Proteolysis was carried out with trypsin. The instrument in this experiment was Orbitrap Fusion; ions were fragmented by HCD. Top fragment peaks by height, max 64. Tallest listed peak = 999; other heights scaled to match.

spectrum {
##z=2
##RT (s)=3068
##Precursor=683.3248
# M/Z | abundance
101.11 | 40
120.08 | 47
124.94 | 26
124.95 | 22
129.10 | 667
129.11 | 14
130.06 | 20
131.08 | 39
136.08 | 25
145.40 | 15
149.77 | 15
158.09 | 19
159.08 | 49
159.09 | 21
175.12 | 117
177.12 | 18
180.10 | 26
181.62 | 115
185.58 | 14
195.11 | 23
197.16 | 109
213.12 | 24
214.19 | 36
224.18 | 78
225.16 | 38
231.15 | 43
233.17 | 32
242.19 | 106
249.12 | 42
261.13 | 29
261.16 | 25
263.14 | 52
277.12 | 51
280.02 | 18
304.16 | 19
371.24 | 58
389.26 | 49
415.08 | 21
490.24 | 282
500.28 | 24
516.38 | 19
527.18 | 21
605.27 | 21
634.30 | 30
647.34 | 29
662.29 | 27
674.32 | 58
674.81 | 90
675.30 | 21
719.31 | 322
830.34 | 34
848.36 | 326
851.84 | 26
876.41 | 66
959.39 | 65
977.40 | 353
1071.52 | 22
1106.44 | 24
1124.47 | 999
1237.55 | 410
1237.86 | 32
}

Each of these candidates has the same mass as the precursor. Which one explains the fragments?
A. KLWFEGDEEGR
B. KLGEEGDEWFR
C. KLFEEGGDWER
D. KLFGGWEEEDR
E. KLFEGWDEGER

Result: C, KLFEEGGDWER.

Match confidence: almost certain, 99%
Peak annotations:
m/z 101.11: a1
m/z 120.08: immonium F
m/z 158.09: y1-NH3
m/z 159.09: immonium W
m/z 175.12: y1
m/z 214.19: a2
m/z 224.18: b2-H2O
m/z 225.16: b2-NH3
m/z 233.17: int(LF-CO)
m/z 242.19: b2
m/z 249.12: int(FE-CO)
m/z 261.16: int(LF)
m/z 277.12: int(FE)
m/z 304.16: y2
m/z 371.24: b3-H2O
m/z 389.26: b3
m/z 490.24: y3
m/z 605.27: y4
m/z 647.34: b5
m/z 662.29: y5
m/z 674.32: parent-H2O(2+)
m/z 674.81: parent-NH3(2+)
m/z 719.31: y6
m/z 830.34: y7-H2O
m/z 848.36: y7
m/z 876.41: b8
m/z 959.39: y8-H2O
m/z 977.40: y8
m/z 1124.47: y9
m/z 1237.55: y10